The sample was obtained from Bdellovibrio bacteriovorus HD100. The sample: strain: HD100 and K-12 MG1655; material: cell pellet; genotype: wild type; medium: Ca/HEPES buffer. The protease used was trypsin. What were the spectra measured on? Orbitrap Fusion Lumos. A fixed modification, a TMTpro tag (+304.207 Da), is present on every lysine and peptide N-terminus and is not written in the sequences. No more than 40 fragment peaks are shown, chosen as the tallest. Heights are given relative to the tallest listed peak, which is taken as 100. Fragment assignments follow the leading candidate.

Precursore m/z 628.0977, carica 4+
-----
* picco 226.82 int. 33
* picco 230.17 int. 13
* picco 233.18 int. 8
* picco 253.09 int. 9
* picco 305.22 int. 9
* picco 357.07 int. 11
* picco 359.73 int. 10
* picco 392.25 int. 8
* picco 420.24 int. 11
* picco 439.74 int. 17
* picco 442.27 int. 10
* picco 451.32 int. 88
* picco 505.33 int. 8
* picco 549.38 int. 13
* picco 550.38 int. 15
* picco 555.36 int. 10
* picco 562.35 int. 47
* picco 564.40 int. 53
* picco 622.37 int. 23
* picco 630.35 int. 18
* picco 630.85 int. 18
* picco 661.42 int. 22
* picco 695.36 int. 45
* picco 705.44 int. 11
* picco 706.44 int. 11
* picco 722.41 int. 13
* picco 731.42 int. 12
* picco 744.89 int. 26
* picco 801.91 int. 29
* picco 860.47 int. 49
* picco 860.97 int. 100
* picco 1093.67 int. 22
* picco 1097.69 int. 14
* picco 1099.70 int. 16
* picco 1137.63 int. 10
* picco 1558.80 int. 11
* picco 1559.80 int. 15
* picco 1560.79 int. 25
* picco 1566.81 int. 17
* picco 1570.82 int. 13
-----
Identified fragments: 451.32 -> y1, 564.40 -> y2, 392.25 -> b1, 505.33 -> b2, 562.35 -> b3, 661.42 -> b4, 1137.63 -> b8, 695.36 -> b10++, 744.89 -> b11++, 801.91 -> b12++, 305.22 -> cleaved tag
Top hit: SIGVGQYQHDVNQSQLK (99%)
PTMs: only the fixed ones
Molecular formula: C97[13C]14H179N27[15N]4O34
Monoisotopic mass: 2508.3582 Da
Bond coverage: 10 of 16
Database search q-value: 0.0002
From protein: S1 motif domain-containing protein (Bd0954, Q6MPA5)
Residues: 464-480
Residues the ladder does not order: G5-Q8, H9-D10, Q13-Q15